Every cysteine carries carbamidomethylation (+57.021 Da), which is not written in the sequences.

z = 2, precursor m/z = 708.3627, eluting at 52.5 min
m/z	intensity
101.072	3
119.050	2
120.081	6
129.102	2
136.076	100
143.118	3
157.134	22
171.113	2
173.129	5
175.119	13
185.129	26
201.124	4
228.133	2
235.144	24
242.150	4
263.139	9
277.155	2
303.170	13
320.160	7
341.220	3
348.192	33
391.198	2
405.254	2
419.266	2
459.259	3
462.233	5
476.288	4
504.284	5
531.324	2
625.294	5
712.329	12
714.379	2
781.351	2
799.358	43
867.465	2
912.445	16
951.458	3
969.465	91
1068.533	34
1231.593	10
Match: ALYVGISSYSAER
Probability correct: 0.99
Mods: none; Elemental formula: C63H98N16O21; Calculated monoisotopic mass: 1414.7092 Da; Mass error: +1.1 ppm; Intensity explained: 90%; Cleavages seen: 9 of 12; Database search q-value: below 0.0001; Precursor neutral mass: 1414.711 Da
Labelled peaks:
101.072	3	unassigned
119.050	2	unassigned
120.081	6	unassigned
129.102	2	unassigned
136.076	100	imm(Y)
143.118	3	int(GI-CO)
157.134	22	a2
171.113	2	int(GI)
173.129	5	int(IS-CO)
175.119	13	y1
185.129	26	b2
201.124	4	int(IS)
228.133	2	unassigned
235.144	24	int(YV-CO)
242.150	4	unassigned
263.139	9	int(YV)
277.155	2	int(LY)
303.170	13	unassigned
320.160	7	int(YVG)
341.220	3	unassigned
348.192	33	b3
391.198	2	unassigned
405.254	2	unassigned
419.266	2	unassigned
459.259	3	unassigned
462.233	5	y4
476.288	4	a5
504.284	5	b5
531.324	2	unassigned
625.294	5	y5
712.329	12	y6
714.379	2	unassigned
781.351	2	y7-H2O
799.358	43	y7
867.465	2	unassigned
912.445	16	y8
951.458	3	y9-H2O
969.465	91	y9
1068.533	34	y10
1231.593	10	y11

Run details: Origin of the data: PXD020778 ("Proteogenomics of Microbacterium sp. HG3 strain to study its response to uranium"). Biological source: Microbacterium sp. Enzymatic digestion was performed using trypsin. Spectra from Q Exactive HF.